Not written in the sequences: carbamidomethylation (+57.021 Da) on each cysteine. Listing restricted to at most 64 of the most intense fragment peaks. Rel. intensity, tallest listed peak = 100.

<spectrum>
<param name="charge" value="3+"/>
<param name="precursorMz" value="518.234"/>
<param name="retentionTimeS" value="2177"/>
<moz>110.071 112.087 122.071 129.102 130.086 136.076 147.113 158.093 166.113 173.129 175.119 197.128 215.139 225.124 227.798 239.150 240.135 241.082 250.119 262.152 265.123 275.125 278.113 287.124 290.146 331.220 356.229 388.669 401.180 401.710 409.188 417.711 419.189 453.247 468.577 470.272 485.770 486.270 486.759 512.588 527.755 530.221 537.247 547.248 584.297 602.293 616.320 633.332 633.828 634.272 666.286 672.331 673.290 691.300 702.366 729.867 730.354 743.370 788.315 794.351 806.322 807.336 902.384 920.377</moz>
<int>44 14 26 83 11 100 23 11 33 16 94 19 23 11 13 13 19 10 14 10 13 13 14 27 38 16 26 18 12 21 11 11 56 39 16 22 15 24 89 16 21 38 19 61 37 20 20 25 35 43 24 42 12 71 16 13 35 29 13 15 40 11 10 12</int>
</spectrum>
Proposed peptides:
1. KQVNYNDGSQEDR (prob. 0.90)
Mods: none; Chemical formula: C62H97N21O26; Monoisotopic mass: 1551.6914 Da; Share of listed intensity explained: 48%; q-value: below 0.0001; Protein match: Chromodomain-helicase-DNA-binding protein 4 (Chd4, Q6PDQ2); Protein positions: 1334-1346; Measured neutral mass: 1551.680 Da; Residues the ladder does not order: K1-V3
Identified fragments: Imm-R-NH3 = 112.09, Imm-Y = 136.08, y1-NH3 = 158.09, y1 = 175.12, b2-H2O = 239.15, b2-NH3 = 240.14, internal NY-CO = 250.12, y4-H2O(2+) = 265.12, internal NY = 278.11, y2 = 290.15, b3 = 356.23, y3-H2O = 401.18, y3 = 419.19, b4-NH3 = 453.25, b4 = 470.27, y4-NH3 = 530.22, y4 = 547.25, b5 = 633.33, y5 = 634.27, y6-H2O = 673.29, y6 = 691.30, b6-NH3 = 730.35, y7-H2O = 788.32, y7 = 806.32, y8 = 920.38
Probable co-eluting peptide: ELQEQM(ox)SR (2+), giving y2 = 262.15, y3 = 409.19, y4 = 537.25, y5 = 666.29, y6 = 794.35

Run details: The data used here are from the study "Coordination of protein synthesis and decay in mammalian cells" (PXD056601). Species of origin: Mus musculus. Proteins were subjected to digestion with trypsin. Acquisition: HCD on Orbitrap Exploris 480.